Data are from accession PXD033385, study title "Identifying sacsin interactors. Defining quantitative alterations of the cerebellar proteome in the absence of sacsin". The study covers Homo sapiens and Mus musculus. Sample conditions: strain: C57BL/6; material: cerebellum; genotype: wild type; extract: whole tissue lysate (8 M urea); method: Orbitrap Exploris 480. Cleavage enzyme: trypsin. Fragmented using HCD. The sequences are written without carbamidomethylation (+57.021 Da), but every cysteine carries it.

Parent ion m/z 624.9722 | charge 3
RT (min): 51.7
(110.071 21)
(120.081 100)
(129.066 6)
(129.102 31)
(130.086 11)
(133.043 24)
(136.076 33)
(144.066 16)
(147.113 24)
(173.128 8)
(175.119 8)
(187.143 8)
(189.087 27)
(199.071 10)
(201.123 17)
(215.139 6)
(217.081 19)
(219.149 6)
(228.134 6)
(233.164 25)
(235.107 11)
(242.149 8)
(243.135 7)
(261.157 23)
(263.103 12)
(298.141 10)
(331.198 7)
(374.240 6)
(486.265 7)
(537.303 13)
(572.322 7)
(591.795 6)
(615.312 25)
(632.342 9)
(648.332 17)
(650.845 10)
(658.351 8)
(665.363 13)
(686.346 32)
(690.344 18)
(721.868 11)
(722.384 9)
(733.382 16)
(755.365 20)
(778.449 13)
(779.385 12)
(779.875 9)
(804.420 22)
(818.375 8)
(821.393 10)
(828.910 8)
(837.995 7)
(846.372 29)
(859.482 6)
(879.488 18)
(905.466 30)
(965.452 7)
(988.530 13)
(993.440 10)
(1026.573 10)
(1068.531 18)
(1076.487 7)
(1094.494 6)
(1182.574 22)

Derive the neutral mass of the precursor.
1871.895 Da = 3 × (m/z − 1.00728).

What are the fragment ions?
147.113,y1 +K
632.342,y5
733.382,y6 +T
804.420,y7 +A
905.466,y8 +T
1068.531,y9 +Y
1182.574,y10 +N
591.795,y10^2
648.332,y11^2 +L
721.868,y12^2 +F
779.385,y13^2 +D
828.910,y14^2 +V
217.081,b2 +DT
129.102,y1-18
130.086,y1-17
615.312,y5-17
199.071,b2-18
298.141,b3-18
189.087,a2
173.128,TV-28 internal
201.123,TV internal
228.134,LN internal
235.107,DF-28 internal
263.103,DF internal
120.081,F immonium
136.076,Y immonium

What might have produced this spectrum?
DTVDFLNYTATAEERK
P(correct): 99%

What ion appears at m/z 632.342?
m/z: 632.342 | Ion: y5 | Description: the last 5 residues (AEERK), charge 1+